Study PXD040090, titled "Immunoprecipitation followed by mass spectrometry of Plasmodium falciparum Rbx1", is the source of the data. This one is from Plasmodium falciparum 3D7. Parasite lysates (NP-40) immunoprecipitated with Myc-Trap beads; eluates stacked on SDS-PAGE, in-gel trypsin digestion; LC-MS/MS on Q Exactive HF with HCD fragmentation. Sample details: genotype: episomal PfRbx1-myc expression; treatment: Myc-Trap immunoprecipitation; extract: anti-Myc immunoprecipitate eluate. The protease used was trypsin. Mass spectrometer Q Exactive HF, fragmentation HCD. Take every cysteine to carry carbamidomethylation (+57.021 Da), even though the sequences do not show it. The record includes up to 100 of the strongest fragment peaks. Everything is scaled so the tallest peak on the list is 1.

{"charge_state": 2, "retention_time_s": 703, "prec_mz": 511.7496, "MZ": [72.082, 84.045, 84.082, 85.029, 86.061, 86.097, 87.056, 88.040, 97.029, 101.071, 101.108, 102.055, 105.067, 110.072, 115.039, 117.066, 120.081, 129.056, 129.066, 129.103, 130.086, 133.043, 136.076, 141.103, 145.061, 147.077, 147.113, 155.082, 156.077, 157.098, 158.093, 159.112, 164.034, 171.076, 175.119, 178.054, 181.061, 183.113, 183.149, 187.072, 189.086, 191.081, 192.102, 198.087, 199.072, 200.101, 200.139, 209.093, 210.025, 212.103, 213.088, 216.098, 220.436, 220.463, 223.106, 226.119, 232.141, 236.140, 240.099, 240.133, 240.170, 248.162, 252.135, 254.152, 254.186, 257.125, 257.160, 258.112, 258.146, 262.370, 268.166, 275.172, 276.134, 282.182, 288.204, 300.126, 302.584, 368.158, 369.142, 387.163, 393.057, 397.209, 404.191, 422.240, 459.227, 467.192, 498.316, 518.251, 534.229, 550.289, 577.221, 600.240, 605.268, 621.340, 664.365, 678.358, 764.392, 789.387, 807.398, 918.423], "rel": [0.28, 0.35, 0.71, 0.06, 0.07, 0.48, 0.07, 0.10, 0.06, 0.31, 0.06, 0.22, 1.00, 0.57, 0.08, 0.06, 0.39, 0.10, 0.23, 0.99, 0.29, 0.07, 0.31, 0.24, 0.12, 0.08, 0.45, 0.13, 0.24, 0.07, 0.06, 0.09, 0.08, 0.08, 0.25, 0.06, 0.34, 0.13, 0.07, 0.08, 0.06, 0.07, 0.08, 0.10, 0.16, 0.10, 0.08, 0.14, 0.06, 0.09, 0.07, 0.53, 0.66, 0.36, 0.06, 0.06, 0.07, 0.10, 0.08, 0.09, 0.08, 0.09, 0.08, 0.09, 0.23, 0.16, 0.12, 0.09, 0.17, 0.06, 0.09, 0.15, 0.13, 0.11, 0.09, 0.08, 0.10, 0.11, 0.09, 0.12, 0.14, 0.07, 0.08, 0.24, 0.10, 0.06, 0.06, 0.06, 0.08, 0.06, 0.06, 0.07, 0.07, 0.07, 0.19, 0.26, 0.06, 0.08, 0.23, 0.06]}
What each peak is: 147.113 y1 +K, 275.172 y2 +Q, 422.240 y3 +F, 621.340 y5 +AQ, 678.358 y6 +G, 807.398 y7 +E, 216.098 b2 +SQ, 129.103 y1-18, 130.086 y1-17, 257.160 y2-18, 258.146 y2-17, 789.387 y7-18, 459.227 y8-18^2+, 198.087 b2-18, 199.072 b2-17, 84.045 imm E-18, 84.082 imm K-17, 101.071 imm Q, 101.108 imm K, 102.055 imm E, 120.081 imm F
Assignment: SQEGAQFQK 99%
Elemental formula: C43H67N13O16
Calculated mass: 1021.4829 Da
Mass error: +1.7 ppm
Intensity explained: 36%
Protein match: Eukaryotic peptide chain release factor subunit 1 (PF3D7_0212300, O96203)
Location: 390-398
Species: Plasmodium falciparum
Neutral mass: 1021.485 Da
Residues the ladder does not order: S1-Q2, A5-Q6